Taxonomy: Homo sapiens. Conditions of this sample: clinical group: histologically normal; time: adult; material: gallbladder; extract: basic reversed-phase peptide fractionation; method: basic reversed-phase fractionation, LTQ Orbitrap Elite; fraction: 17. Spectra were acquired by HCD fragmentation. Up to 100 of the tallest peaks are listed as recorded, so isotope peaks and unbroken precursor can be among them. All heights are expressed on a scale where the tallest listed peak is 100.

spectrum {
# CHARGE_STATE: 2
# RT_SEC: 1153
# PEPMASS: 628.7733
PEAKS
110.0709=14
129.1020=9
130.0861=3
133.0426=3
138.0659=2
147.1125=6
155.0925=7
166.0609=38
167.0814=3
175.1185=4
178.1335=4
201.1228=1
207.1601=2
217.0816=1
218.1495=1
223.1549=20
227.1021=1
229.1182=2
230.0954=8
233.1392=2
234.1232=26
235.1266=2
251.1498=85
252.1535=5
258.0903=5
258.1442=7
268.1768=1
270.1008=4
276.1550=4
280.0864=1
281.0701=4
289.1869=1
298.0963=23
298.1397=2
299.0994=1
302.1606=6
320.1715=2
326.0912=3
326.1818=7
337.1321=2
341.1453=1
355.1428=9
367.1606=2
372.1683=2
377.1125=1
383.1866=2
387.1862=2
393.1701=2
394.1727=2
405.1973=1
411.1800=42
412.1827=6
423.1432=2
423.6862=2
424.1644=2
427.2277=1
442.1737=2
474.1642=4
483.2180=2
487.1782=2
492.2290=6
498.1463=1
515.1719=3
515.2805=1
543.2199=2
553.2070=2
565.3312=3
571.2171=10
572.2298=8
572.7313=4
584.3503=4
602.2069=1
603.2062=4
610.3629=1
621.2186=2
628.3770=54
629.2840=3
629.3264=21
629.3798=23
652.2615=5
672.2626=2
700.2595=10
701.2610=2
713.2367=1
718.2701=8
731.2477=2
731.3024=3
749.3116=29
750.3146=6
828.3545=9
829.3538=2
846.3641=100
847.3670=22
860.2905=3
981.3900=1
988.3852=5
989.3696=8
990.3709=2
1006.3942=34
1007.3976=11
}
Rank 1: IHC[Carbamidomethyl]PPC[Carbamidomethyl]SEEK 99%
PTMs: carbamidomethylation on C3 and carbamidomethylation on C6; Elemental formula: C51H81N15O18S2; Calculated monoisotopic mass: 1255.5325 Da; Precursor error: -0.4 ppm; Protein's organism: Homo sapiens; Precursor neutral mass: 1255.532 Da; Residues whose order the peaks leave open: none
Fragment annotation:
110.07: immonium H
129.10: y1-18
130.09: y1-17
133.04: immonium C(cam)
147.11: y1
217.08: internal-SE
223.15: a2
230.10: internal-C[Carbamidomethyl]P-28
233.14: b2-18
251.15: b2
252.15: b2 isotope
258.09: internal-C[Carbamidomethyl]P
258.14: y2-18
270.10: internal-HC[Carbamidomethyl]-28
276.16: y2
298.10: internal-HC[Carbamidomethyl]
299.10: internal-HC[Carbamidomethyl] isotope
355.14: internal-C[Carbamidomethyl]PP
377.11: internal-C[Carbamidomethyl]SE
383.19: a3
387.19: y3-18
393.17: b3-18
405.20: y3
411.18: b3
412.18: b3 isotope
423.69: y7^2
442.17: internal-PPC[Carbamidomethyl]S
474.16: internal-PC[Carbamidomethyl]SE
492.23: y4
515.17: internal-C[Carbamidomethyl]PPC[Carbamidomethyl]
571.22: internal-PPC[Carbamidomethyl]SE
572.23: y9^2
572.73: y9^2 isotope
603.21: internal-PC[Carbamidomethyl]SEE
652.26: y5
700.26: internal-PPC[Carbamidomethyl]SEE
701.26: internal-PPC[Carbamidomethyl]SEE isotope
731.30: y6-18
749.31: y6
750.31: y6 isotope
828.35: y7-18
829.35: y7-18 isotope
846.36: y7
847.37: y7 isotope
981.39: b8
988.39: y8-18
989.37: y8-17
990.37: y8-17 isotope
1006.39: y8
1007.40: y8 isotope